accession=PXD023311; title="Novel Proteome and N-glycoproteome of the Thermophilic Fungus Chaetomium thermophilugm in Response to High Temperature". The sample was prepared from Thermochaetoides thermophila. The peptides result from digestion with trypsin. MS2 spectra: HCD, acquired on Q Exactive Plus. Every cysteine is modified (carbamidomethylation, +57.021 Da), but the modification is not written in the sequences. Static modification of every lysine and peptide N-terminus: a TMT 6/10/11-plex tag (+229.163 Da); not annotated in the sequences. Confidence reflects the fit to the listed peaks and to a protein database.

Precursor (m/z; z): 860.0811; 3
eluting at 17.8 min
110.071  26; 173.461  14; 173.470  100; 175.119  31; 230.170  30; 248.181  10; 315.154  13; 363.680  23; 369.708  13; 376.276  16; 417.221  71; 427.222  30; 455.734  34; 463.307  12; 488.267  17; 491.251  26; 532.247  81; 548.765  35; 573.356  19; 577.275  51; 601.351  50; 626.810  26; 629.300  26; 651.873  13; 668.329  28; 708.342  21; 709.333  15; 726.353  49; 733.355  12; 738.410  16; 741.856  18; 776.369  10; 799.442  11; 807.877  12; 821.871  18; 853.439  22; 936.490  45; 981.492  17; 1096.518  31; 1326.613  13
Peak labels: 175.119 -> y1 +R; 417.221 -> y4 +GGQ; 532.247 -> y5 +N[+0.9840]; 629.300 -> y6 +P; 315.154 -> y6++; 726.353 -> y7 +P; 363.680 -> y7++; 936.490 -> y9 +PI; 1326.613 -> y12 +TEC; 488.267 -> b3 +GSN; 601.351 -> b4 +L; 738.410 -> b5 +H; 369.708 -> b5++; 853.439 -> b6 +D; 427.222 -> b6++; 455.734 -> b7++ +G; 981.492 -> b8 +A; 491.251 -> b8++; 1096.518 -> b9 +N[+0.9840]; 548.765 -> b9++; 577.275 -> b10++ +G; 626.810 -> b11++ +V; 741.856 -> b13++ +TE; 821.871 -> b14++ +C; 709.333 -> y7-NH3; 668.329 -> b12-H2O++; 573.356 -> a4; 110.071 -> Imm-H; 230.170 -> cleaved tag
Shortlist:
  GSNLHDGAN[+0.9840]GVTECPIPPN[+0.9840]GGQR (likely)